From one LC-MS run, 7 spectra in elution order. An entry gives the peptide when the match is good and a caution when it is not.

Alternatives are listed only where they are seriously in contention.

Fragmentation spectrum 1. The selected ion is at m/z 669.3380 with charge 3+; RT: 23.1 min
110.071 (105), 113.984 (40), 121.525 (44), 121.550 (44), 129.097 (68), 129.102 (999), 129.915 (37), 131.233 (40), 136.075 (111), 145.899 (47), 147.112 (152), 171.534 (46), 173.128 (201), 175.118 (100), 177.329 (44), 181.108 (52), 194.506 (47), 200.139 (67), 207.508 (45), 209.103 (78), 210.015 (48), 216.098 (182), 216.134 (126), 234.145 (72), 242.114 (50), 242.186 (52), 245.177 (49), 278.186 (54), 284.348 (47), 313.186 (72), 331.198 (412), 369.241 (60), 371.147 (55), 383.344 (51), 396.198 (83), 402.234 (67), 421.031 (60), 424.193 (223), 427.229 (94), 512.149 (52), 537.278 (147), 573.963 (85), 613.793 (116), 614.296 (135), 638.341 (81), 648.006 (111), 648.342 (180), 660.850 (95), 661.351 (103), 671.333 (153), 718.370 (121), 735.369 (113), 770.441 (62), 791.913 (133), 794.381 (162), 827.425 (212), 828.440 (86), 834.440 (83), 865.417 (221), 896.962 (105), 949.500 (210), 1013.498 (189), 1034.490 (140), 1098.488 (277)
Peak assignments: 147.11 [y1+] | 234.15 [y2+] | 331.20 [y3+] | 402.23 [y4+] | 1013.50 [y9+] | 735.37 [y14++] | 791.91 [y15++] | 573.96 [y16+++] | 216.10 [b2+] | 424.19 [b4+] | 537.28 [b5+] | 794.38 [b8+] | 865.42 [b9+] | 129.10 [y1-H2O+] | 216.13 [y2-H2O+] | 313.19 [y3-H2O+] | 396.20 [a4+] | 110.07 [immonium H] | 136.08 [immonium Y]
Best match: SQAHIEAGAKYVVM[Dioxidation]SAPSK, probability 0.85

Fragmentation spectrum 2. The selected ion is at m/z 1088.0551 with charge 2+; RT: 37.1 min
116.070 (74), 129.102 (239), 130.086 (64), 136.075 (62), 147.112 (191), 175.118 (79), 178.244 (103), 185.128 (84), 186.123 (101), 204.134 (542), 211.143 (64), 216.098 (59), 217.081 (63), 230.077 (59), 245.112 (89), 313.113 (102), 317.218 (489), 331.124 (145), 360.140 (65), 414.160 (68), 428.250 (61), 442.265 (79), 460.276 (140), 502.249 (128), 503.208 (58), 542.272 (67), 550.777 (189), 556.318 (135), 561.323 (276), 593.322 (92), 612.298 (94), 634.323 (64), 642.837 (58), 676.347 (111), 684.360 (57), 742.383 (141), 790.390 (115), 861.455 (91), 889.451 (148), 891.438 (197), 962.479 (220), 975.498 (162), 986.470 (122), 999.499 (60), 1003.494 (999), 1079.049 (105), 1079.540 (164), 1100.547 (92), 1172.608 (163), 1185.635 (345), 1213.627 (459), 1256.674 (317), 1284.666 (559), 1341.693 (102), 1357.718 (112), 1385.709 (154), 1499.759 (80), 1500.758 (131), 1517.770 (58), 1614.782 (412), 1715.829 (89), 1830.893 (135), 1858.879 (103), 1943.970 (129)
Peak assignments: 147.11 [y1+] | 204.13 [y2+] | 317.22 [y3+] | 460.28 [y4+] | 561.32 [y5+] | 676.35 [y6+] | 790.39 [y7+] | 891.44 [y8+] | 962.48 [y9+] | 1172.61 [y11+] | 556.32 [b6+] | 742.38 [b8+] | 889.45 [b9+] | 1003.49 [b10+] | 502.25 [b10++] | 1100.55 [b11+] | 550.78 [b11++] | 1213.63 [b12+] | 1284.67 [b13+] | 642.84 [b13++] | 1385.71 [b14+] | 1499.76 [b15+] | 1614.78 [b16+] | 1715.83 [b17+] | 1858.88 [b18+] | 129.10 [y1-H2O+] | 130.09 [y1-NH3+] | 186.12 [y2-H2O+] | 442.27 [y4-H2O+] | 986.47 [b10-NH3+] | 634.32 [b13-NH3++] | 684.36 [b14-H2O++] | 861.46 [a9+] | 975.50 [a10+] | 1185.64 [a12+] | 1256.67 [a13+] | 1357.72 [a14+] | 1830.89 [a18+] | 1079.05 [precursor-H2O++] | 1079.54 [precursor-NH3++] | 185.13 [internal LA] | 211.14 [internal PL] | 216.10 [internal TN] | 217.08 [internal DT] | 230.08 [internal ND] | 245.11 [internal TE[Methyl]] | 313.11 [internal TND-H2O] | 331.12 [internal TND] | 360.14 [internal DTE[Methyl]] | 612.30 [internal PLATND] | 1500.76 [b15+ isotope]
Best match: LTAGGRGEFNPLATNDTE[Methyl]LGK, probability 0.90

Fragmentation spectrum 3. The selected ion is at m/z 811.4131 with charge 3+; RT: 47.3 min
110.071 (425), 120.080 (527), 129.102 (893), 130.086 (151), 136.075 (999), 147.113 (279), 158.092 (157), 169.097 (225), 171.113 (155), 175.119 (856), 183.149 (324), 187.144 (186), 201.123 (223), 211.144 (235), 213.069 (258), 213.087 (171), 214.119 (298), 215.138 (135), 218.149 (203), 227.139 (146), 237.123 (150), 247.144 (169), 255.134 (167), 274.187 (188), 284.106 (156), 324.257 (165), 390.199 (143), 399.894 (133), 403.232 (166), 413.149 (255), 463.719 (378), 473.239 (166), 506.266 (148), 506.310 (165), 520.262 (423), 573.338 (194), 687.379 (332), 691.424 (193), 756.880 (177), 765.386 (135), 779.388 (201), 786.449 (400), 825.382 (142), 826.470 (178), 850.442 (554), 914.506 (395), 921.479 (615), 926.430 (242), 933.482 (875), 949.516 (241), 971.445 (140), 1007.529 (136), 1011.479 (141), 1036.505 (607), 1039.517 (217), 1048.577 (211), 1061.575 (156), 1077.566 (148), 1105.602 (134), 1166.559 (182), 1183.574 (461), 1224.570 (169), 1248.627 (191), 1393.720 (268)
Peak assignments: 175.12 [y1+] | 403.23 [y3+] | 850.44 [y7+] | 921.48 [y8+] | 1036.51 [y9+] | 1183.57 [y10+] | 1393.72 [y12+] | 255.13 [b2+] | 779.39 [b6+] | 390.20 [b6++] | 926.43 [b7+] | 463.72 [b7++] | 1039.52 [b8+] | 520.26 [b8++] | 158.09 [y1-NH3+] | 1166.56 [y10-NH3+] | 237.12 [b2-H2O+] | 227.14 [a2+] | 183.15 [internal LP-CO] | 211.14 [internal LP] | 473.24 [internal PLFD] | 110.07 [immonium H] | 120.08 [immonium F] | 136.08 [immonium Y]
Best match: [Delta:H(2)C(2)]-DLLHHHM[Oxidation]LPLFDAGYINIDR, probability 0.70

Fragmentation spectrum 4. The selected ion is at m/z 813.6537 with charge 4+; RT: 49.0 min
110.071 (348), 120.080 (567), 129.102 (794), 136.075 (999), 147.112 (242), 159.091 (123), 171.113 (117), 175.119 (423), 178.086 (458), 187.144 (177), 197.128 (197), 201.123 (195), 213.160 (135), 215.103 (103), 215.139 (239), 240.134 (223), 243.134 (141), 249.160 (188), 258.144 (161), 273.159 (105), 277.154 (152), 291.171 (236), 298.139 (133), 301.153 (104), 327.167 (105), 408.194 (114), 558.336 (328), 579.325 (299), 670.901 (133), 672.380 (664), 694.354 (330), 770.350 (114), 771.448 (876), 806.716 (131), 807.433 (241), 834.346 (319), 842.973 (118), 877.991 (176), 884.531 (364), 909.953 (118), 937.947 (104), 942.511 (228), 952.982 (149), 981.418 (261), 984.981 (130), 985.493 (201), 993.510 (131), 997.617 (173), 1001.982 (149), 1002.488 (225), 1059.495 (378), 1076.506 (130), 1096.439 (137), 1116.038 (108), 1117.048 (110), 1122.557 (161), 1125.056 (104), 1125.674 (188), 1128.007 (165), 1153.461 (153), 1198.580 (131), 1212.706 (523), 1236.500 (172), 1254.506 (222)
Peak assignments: 175.12 [y1+] | 558.34 [y5+] | 672.38 [y6+] | 771.45 [y7+] | 884.53 [y8+] | 997.62 [y9+] | 1125.67 [y10+] | 1212.71 [y11+] | 670.90 [y12++] | 877.99 [y16++] | 942.51 [y17++] | 834.35 [b7+] | 981.42 [b8+] | 1096.44 [b9+] | 1153.46 [b10+] | 1254.51 [b11+] | 770.35 [b7-CH4SO+] | 1236.50 [b11-H2O+] | 171.11 [internal GI] | 187.14 [internal TI-CO] | 197.13 [internal TI-H2O] | 213.16 [internal IV] | 215.10 [internal DV] | 215.14 [internal TI] | 240.13 [internal EK-H2O] | 243.13 [internal IE] | 258.14 [internal EK] | 110.07 [immonium H] | 120.08 [immonium F] | 136.08 [immonium Y]
Best match: YDTM[Oxidation]HGIFN[Deamidated]GTIEADVEKSQLIVNGNVIR as its M+1 isotope, probability 0.90

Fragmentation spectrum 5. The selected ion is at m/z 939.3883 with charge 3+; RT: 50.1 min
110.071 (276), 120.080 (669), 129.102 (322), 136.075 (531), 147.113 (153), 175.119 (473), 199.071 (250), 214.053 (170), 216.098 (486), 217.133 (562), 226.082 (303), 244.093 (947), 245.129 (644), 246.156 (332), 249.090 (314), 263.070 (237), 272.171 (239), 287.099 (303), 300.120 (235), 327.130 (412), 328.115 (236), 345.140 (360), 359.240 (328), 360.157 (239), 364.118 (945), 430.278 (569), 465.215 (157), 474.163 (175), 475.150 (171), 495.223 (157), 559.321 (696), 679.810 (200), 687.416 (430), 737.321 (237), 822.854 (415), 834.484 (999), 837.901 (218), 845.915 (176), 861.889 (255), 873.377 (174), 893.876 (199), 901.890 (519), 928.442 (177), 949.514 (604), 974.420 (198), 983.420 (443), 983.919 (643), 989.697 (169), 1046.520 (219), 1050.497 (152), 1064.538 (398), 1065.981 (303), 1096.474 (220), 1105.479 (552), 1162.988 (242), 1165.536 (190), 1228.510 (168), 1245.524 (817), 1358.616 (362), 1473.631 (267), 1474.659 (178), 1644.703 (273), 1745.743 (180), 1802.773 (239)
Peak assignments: 175.12 [y1+] | 246.16 [y2+] | 359.24 [y3+] | 430.28 [y4+] | 559.32 [y5+] | 687.42 [y6+] | 834.48 [y7+] | 949.51 [y8+] | 1064.54 [y9+] | 1644.70 [y14+] | 822.85 [y14++] | 1745.74 [y15+] | 873.38 [y15++] | 1802.77 [y16+] | 901.89 [y16++] | 983.42 [y17++] | 1105.48 [y19++] | 1162.99 [y20++] | 244.09 [b2+] | 345.14 [b3+] | 1046.52 [y9-H2O+] | 974.42 [y17-H2O++] | 1096.47 [y19-H2O++] | 226.08 [b2-H2O+] | 327.13 [b3-H2O+] | 328.12 [b3-NH3+] | 474.16 [b4-H2O+] | 475.15 [b4-NH3+] | 216.10 [a2+] | 217.13 [internal PF-CO] | 245.13 [internal PF] | 249.09 [internal TM[Oxidation]] | 263.07 [internal M[Oxidation]D] | 360.16 [internal DPF] | 364.12 [internal TM[Oxidation]D] | 465.22 [internal PFYG] | 120.08 [immonium F] | 136.08 [immonium Y] | 983.92 [y17++ isotope]
Best match: NETM[Oxidation]DPFYGTSNDIC[Trioxidation]DDFKEALAR, probability 0.80

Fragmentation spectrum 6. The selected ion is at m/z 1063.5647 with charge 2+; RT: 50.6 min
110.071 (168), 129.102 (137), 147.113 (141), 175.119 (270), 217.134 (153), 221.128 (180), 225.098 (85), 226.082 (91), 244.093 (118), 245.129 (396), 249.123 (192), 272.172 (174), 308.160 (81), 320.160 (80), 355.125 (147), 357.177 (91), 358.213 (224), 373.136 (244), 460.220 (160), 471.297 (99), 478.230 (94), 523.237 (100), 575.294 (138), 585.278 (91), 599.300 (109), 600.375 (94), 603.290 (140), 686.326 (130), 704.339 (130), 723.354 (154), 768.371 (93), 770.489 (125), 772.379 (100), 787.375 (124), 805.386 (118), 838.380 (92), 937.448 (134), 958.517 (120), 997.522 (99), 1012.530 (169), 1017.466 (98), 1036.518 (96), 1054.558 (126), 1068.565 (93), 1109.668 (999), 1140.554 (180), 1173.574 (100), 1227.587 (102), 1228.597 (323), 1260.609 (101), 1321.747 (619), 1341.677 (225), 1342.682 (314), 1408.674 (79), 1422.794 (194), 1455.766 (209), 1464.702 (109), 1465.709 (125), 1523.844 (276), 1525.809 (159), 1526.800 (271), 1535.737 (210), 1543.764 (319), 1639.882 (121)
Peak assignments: 175.12 [y1+] | 770.49 [y7+] | 1109.67 [y10+] | 1321.75 [y12+] | 1422.79 [y13+] | 1523.84 [y14+] | 958.52 [y18++] | 308.16 [b3+] | 603.29 [b6+] | 704.34 [b7+] | 805.39 [b8+] | 1017.47 [b10+] | 585.28 [b6-H2O+] | 686.33 [b7-H2O+] | 787.38 [b8-H2O+] | 575.29 [a6+] | 1054.56 [precursor-H2O++] | 357.18 [internal ELN] | 110.07 [immonium H]
Best match: [Glu->pyro-Glu]-EVPASHTTPDPIELNALLAR, probability 0.40

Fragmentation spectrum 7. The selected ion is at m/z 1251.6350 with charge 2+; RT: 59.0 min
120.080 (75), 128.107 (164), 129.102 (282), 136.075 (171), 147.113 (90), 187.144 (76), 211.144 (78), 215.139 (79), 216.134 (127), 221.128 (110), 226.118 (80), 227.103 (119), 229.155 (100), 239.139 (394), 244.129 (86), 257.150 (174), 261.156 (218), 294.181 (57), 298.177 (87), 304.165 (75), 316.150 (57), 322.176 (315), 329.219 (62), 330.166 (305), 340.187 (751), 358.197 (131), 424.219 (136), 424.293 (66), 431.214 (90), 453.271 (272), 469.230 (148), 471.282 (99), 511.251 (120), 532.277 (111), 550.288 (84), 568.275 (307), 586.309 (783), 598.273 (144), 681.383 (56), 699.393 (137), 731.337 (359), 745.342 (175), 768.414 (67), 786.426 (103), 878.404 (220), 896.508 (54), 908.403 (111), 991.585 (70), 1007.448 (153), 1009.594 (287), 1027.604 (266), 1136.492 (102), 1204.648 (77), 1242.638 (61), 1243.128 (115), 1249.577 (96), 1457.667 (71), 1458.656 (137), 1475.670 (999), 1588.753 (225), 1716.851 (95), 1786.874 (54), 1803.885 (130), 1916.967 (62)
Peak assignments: 147.11 [y1+] | 261.16 [y2+] | 424.22 [y3+] | 511.25 [y4+] | 568.28 [y5+] | 731.34 [y6+] | 878.40 [y7+] | 1007.45 [y8+] | 1136.49 [y9+] | 1249.58 [y10+] | 1475.67 [y12+] | 1588.75 [y13+] | 1716.85 [y14+] | 1803.89 [y15+] | 1916.97 [y16+] | 257.15 [b2+] | 358.20 [b3+] | 471.28 [b4+] | 586.31 [b5+] | 699.39 [b6+] | 786.43 [b7+] | 1027.60 [b9+] | 129.10 [y1-H2O+] | 244.13 [y2-NH3+] | 1457.67 [y12-H2O+] | 1458.66 [y12-NH3+] | 239.14 [b2-H2O+] | 340.19 [b3-H2O+] | 453.27 [b4-H2O+] | 681.38 [b6-H2O+] | 768.41 [b7-H2O+] | 896.51 [b8-H2O+] | 1009.59 [b9-H2O+] | 128.11 [a1+] | 229.16 [a2+] | 1242.64 [precursor-H2O++] | 1243.13 [precursor-NH3++] | 187.14 [internal TI-CO] | 211.14 [internal LP] | 215.14 [internal TI] | 216.13 [internal SK] | 227.10 [internal PE] | 316.15 [internal DLS] | 329.22 [internal LSK] | 330.17 [internal TID] | 431.21 [internal TTID] | 469.23 [internal PELE] | 598.27 [internal PELEE] | 745.34 [internal PELEEF] | 120.08 [immonium F] | 136.08 [immonium Y]
Best match: [Acetyl]-LTTIDLSKLPELEEFYGSYNK, probability 0.90

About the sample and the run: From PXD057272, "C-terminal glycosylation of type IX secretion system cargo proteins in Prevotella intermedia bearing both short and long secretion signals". Sample species: Prevotella intermedia ATCC 25611 = DSM 20706. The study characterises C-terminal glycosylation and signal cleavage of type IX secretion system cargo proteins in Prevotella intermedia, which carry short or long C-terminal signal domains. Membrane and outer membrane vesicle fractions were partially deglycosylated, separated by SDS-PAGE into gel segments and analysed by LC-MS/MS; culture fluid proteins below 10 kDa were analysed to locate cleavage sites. Peptides were generated by digestion with trypsin. Run on Orbitrap Fusion Lumos.